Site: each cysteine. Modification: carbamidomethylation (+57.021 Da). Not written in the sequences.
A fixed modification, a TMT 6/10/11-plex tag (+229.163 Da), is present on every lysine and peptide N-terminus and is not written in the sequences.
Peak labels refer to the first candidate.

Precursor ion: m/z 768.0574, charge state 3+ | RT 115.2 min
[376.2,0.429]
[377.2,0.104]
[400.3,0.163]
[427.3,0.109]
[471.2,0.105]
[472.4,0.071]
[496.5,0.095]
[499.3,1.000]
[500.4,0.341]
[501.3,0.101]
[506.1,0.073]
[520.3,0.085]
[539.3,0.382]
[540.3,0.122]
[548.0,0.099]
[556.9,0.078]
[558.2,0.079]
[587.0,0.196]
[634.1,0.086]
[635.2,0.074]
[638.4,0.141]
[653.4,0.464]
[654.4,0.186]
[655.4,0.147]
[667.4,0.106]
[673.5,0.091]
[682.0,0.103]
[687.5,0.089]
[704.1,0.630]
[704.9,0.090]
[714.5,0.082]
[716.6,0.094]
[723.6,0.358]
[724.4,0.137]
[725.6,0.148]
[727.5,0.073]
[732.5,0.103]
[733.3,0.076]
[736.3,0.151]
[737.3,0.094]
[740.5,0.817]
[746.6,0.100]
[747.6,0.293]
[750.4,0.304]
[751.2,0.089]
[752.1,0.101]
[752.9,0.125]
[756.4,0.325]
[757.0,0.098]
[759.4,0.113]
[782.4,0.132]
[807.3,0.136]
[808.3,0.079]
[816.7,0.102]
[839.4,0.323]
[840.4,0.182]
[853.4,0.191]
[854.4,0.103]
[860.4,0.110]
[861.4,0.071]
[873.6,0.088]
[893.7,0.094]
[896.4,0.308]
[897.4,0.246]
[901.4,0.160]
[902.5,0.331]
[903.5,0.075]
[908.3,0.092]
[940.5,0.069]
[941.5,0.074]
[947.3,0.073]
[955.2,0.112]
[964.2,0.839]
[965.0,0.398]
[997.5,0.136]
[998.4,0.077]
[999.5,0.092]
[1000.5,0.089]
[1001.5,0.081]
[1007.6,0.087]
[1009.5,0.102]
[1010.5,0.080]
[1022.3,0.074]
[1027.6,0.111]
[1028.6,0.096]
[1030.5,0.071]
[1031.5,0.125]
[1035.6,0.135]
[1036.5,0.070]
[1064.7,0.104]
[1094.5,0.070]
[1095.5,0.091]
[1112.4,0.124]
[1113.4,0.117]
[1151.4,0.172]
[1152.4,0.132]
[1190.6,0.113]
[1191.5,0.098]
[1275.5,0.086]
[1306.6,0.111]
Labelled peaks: 376.2 y1+; 377.2 y1+ M+1; 400.3 b2+; 499.3 b3+; 500.4 b3+ M+1; 539.3 y2+; 540.3 y2+ M+1; 556.9 y8++; 587.0 b10-H2O++; 638.4 y9++; 653.4 y3+; 654.4 y3+ M+1; 667.4 b5+; 682.0 y10++; 704.1 b12++; 723.6 b13-H2O++; 725.6 y11++; 732.5 b13++; 782.4 y4+; 839.4 y5+; 840.4 y5+ M+1; 853.4 b7+; 854.4 b7+ M+1; 873.6 b16-H2O++; 896.4 y6+; 902.5 y15++; 940.5 b8+; 964.2 b17++; 997.5 y7+; 998.4 y7+ M+1; 1009.5 b9-H2O+; 1010.5 b9-H2O+ M+1; 1027.6 b9+; 1094.5 y8-H2O+; 1095.5 y8-NH3+; 1112.4 y8+; 1190.6 b10+; 1191.5 b10+ M+1; 1275.5 y9+
Ranked matches:
- GLVPAGESSYDTGGENYK (very strong)
Modifications: only the fixed ones | Formula: C95[13C]8H158N22[15N]2O35 | Calculated mass: 2301.1531 Da | Precursor error: -1.2 ppm | Intensity explained: 53% | Bonds covered: 14 of 17 | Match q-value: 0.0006 | Protein's organism: Mus musculus | Order taken from the database: G1-L2, P4-A5, G6-E7

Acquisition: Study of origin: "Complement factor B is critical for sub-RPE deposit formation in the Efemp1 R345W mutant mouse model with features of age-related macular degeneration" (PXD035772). In terms of species, the sample is from Mus musculus. Proteins were subjected to digestion with trypsin. Acquisition: CID on Orbitrap Fusion Lumos. Fragment m/z values are accurate only to about 0.5.